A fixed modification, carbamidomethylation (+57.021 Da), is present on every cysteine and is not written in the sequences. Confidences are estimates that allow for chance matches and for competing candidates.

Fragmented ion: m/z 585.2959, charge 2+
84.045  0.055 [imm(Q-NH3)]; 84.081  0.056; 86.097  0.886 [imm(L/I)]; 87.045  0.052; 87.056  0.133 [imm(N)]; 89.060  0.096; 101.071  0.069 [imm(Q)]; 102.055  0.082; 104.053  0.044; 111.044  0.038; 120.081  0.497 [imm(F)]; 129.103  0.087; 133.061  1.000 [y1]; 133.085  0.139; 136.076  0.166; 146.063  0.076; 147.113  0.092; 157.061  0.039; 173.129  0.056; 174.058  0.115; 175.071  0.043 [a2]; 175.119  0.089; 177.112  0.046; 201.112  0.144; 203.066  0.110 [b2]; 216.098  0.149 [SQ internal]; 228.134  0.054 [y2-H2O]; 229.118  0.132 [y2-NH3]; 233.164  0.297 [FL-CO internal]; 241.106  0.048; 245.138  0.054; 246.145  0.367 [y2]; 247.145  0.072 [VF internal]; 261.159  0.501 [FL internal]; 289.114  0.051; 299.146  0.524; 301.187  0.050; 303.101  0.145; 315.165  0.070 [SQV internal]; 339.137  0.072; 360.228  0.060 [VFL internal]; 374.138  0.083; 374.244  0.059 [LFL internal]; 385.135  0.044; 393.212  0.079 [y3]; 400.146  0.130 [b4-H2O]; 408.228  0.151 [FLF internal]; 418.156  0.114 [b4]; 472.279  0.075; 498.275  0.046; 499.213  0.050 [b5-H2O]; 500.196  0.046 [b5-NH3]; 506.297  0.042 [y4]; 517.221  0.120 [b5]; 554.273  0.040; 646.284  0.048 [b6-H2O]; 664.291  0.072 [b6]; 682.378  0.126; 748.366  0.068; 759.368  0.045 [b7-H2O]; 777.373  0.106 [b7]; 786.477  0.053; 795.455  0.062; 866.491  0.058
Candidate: SDSQVFLFLN, 0.99
PTMs: none; Mass error: +0.7 ppm; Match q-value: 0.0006; Residues whose order the peaks leave open: S1-D2, S3-Q4

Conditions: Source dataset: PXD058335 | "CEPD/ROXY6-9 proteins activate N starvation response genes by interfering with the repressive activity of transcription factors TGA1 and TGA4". Species: Arabidopsis thaliana. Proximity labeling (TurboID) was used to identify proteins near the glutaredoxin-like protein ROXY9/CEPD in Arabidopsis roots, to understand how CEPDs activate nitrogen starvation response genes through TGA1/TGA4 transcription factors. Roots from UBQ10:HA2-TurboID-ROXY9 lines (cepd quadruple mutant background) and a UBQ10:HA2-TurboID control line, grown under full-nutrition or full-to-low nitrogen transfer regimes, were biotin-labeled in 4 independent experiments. Sample conditions: strain: Col-0; material: root; treatment: biotin 150 µM, 1 h; extract: streptavidin pull-down of biotinylated proteins. Peptides were generated by digestion with trypsin. Recorded on Q Exactive HF. The peak lists were processed by MaxQuant, which moves fragments of known charge to their 1+ m/z.